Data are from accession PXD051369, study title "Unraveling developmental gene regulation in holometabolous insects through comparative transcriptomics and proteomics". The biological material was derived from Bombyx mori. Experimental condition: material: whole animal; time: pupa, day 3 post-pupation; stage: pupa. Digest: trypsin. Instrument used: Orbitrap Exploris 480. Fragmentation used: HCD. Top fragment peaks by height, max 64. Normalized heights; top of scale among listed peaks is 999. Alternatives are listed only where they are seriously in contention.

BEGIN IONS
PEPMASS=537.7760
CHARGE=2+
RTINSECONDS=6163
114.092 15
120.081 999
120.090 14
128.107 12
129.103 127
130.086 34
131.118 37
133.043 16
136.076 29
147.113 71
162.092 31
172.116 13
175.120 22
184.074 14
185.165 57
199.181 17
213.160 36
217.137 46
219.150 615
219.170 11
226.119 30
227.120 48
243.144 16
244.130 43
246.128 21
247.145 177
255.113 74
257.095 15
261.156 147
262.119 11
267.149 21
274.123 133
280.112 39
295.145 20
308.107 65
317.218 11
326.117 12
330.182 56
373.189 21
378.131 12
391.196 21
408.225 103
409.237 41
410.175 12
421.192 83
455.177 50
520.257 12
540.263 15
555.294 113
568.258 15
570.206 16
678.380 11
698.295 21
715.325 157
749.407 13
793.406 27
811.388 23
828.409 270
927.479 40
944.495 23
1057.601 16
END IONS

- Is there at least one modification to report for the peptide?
  Yes, it carries carbamidomethylation on C4.

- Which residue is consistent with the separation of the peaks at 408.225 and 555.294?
  Taking the difference yields 147.069, in agreement with phenylalanine (F), residue mass 147.068.

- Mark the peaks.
  m/z 120.081: immonium F
m/z 129.103: y1-H2O
m/z 130.086: y1-NH3
m/z 133.043: immonium C(cam)
m/z 147.113: y1
m/z 185.165: int(VL-CO)
m/z 213.160: int(VL)
m/z 219.150: a2
m/z 243.144: y2-H2O
m/z 244.130: y2-NH3
m/z 246.128: int(LC(+57.02)-CO)
m/z 247.145: b2
m/z 261.156: y2
m/z 262.119: int(FN)
m/z 267.149: int(FF-CO)
m/z 274.123: int(LC(+57.02))
m/z 280.112: int(C(+57.02)F-CO)
m/z 295.145: int(FF)
m/z 308.107: int(C(+57.02)F)
m/z 373.189: int(VLC(+57.02))
m/z 391.196: y3-NH3
m/z 408.225: y3
m/z 421.192: int(LC(+57.02)F)
m/z 455.177: int(C(+57.02)FF)
m/z 520.257: b4
m/z 555.294: y4
m/z 568.258: int(LC(+57.02)FF)
m/z 698.295: y5-NH3
m/z 715.325: y5
m/z 811.388: y6-NH3
m/z 828.409: y6
m/z 927.479: y7

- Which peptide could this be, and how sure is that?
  {"FVLC(+57.02)FFNK": "99%"}

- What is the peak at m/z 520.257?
  Peak m/z 520.257 -> b4: the first 4 residues (FVLC), charge 1+.

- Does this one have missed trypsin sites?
  There are none.

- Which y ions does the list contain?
  y1, y2, y3, y4, y5, y6 and y7.